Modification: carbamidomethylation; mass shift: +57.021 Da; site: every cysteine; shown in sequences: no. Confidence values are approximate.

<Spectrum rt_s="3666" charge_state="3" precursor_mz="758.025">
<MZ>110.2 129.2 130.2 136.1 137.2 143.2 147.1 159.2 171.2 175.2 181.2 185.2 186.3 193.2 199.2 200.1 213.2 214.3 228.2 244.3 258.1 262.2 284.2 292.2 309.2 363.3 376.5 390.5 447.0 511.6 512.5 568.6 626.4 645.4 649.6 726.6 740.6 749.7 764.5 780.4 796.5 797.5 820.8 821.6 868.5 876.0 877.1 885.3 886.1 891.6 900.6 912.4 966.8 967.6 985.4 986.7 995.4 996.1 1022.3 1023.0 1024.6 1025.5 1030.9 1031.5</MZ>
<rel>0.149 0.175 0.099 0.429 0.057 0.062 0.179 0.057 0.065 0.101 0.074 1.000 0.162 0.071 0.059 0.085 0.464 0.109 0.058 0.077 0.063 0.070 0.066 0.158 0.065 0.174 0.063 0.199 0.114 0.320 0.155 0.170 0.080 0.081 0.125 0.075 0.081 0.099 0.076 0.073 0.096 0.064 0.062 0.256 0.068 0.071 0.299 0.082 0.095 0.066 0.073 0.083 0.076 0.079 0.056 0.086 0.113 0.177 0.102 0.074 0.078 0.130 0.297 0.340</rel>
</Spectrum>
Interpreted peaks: 147.1 [y1 +K], 363.3 [y3 +SE], 796.5 [y6 +RYN], 1024.6 [y8 +LD], 649.6 [y10(2+) +SW], 885.3 [y14(2+)], 995.4 [y16(2+) +GY], 1030.9 [y17(2+) +A], 213.2 [b2 +IV], 284.2 [b3 +A], 129.2 [y1-H2O], 258.1 [y2-H2O], 876.0 [y14-H2O(2+)], 185.2 [a2], 136.1 [Y immonium], 159.2 [W immonium], 797.5 [y6 isotope]
Plausible peptides:
#1 IVAGYQNNDSWLDRYNSEK, 99%
Modified residues: none
Elemental formula: C99H146N28O34
Calculated monoisotopic mass: 2271.0556 Da
Intensity explained: 40%
Observed mass: 2271.053 Da

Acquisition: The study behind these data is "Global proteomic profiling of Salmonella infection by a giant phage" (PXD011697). Sample details: organism: Salmonella enterica serovar Typhimurium; material: cells; medium: M9CA medium with glucose. For digestion, trypsin was used. Acquisition instrument: Orbitrap Fusion Lumos. Fragment m/z values are accurate only to about 0.5.